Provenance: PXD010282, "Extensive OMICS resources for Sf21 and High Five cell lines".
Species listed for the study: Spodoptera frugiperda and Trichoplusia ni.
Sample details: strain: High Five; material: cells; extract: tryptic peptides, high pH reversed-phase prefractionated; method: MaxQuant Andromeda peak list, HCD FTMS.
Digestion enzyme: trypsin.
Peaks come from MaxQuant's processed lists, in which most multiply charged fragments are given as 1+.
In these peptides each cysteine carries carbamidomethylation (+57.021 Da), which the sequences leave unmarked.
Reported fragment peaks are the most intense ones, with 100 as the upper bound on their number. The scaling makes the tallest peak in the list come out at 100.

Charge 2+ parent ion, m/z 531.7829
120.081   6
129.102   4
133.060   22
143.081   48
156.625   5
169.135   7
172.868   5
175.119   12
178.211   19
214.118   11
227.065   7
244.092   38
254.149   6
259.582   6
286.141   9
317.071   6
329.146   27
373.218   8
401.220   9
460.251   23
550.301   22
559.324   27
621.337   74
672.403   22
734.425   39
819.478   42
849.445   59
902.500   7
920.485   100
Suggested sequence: (+43.01)-VADLAEFVR
Probability correct: 80%
Peak labels: 175.12 y1, 550.30 y4, 621.34 y5, 734.43 y6, 849.45 y7, 920.49 y8, 143.08 b1, 214.12 b2, 329.15 b3, 120.08 immonium F